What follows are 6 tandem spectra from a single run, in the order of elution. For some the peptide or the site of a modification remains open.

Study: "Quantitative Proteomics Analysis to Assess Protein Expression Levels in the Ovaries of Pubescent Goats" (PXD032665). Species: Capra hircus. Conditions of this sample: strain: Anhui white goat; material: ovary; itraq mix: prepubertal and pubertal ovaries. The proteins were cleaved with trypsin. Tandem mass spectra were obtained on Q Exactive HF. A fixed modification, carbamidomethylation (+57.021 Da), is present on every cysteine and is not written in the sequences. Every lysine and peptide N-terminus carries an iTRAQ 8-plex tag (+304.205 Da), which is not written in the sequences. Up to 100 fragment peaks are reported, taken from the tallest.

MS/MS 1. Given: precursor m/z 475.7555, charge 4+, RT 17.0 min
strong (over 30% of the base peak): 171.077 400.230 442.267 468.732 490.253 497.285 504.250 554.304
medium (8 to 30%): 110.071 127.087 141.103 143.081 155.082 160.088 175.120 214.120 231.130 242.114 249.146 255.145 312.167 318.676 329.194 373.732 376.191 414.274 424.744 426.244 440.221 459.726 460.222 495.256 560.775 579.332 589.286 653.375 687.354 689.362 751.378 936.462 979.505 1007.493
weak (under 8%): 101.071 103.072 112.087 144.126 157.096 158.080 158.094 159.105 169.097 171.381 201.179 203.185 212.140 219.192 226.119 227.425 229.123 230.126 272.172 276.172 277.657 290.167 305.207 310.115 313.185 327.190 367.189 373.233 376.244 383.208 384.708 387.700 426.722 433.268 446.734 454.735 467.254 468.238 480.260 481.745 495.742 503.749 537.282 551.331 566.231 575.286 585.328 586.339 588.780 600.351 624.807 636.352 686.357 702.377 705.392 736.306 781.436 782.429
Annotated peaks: 175.120 = y1, 440.221 = y8(2+), 936.462 = y9, 468.732 = y9(2+), 1007.493 = y10, 504.250 = y10(2+), 442.267 = b1, 579.332 = b2, 290.167 = b2(2+), 158.094 = y1-NH3, 459.726 = y9-H2O(2+), 460.222 = y9-NH3(2+), 495.742 = y10-NH3(2+), 414.274 = a1, 551.331 = a2, 110.071 = imm(H), 112.087 = imm(R-NH3)
Candidate: HHARSAGGGARFESR
Confidence in the match: 0.40

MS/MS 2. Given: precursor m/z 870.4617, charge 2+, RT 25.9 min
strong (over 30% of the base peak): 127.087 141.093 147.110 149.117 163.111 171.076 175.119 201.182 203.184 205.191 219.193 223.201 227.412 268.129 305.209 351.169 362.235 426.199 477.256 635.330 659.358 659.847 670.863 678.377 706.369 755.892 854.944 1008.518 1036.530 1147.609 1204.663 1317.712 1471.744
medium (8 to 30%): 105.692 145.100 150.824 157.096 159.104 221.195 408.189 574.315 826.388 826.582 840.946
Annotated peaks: no ion series assigned
Candidate: none found

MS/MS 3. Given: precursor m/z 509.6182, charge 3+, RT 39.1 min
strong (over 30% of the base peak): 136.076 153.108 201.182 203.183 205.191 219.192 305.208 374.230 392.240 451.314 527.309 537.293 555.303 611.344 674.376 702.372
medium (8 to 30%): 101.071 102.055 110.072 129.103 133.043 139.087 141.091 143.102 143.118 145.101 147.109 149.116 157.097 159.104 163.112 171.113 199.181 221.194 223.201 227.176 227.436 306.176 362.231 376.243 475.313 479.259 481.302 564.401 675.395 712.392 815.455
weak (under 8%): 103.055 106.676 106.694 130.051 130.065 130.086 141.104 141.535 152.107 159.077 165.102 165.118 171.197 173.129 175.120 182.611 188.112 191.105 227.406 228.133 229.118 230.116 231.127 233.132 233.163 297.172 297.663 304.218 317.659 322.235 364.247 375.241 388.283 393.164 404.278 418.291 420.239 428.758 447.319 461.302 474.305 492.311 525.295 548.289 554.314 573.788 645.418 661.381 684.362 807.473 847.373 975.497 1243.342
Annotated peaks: 451.314 = y1, 611.344 = y2, 306.176 = y2(2+), 712.392 = y3, 392.240 = b1, 555.303 = b2, 702.372 = b3, 815.455 = b4, 297.663 = y2-NH3(2+), 537.293 = b2-H2O, 684.362 = b3-H2O, 364.247 = a1, 527.309 = a2, 674.376 = a3, 133.043 = imm(C(cam)), 136.076 = imm(Y), 305.208 = intact tag
Candidate: SYFLTCK
Confidence in the match: 0.90
Error: -6.3 ppm; Share of listed intensity explained: 43%; Bond coverage: 6 of 6; Residues the ladder does not order: none

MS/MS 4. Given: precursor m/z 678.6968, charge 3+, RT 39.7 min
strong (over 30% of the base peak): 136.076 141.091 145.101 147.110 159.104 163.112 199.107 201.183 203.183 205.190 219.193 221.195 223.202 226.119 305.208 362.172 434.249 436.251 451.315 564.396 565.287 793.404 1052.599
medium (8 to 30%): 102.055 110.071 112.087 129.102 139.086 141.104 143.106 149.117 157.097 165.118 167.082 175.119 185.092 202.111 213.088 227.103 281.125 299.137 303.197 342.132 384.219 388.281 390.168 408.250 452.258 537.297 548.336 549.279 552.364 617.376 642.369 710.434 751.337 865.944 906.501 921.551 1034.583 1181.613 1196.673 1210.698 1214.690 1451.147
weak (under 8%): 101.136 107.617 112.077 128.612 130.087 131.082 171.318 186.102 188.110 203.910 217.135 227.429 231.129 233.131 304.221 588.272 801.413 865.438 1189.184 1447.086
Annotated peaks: no ion series assigned
Candidate: unknown

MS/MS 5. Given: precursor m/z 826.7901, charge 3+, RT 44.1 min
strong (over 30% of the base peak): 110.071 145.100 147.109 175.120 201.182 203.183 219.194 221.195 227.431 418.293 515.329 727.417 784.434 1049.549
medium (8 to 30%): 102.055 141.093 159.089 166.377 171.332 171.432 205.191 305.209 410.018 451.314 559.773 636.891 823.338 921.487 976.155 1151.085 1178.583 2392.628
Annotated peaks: 175.120 = y1, 515.329 = y4, 727.417 = y6, 784.434 = y7, 921.487 = y8, 1049.549 = y9, 1178.583 = y10, 418.293 = b1, 102.055 = imm(E), 110.071 = imm(H), 159.089 = imm(W)
Candidate: LKTWYEQHGPDLNLR
Confidence in the match: 0.99
Error: -6.3 ppm; Share of listed intensity explained: 40%; Bond coverage: 8 of 14; Residues the ladder does not order: K2-Y5, P10-D11, L12-L14

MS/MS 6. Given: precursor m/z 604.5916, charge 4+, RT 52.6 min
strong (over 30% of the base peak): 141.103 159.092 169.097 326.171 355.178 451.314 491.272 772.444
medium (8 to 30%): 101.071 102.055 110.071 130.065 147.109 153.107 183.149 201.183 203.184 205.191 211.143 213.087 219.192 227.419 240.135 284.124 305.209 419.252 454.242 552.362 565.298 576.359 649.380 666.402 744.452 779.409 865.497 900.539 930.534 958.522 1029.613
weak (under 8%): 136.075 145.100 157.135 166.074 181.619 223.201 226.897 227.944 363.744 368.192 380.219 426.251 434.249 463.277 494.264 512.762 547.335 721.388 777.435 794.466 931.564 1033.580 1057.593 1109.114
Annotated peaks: no ion series assigned
Candidate: no peptide assigned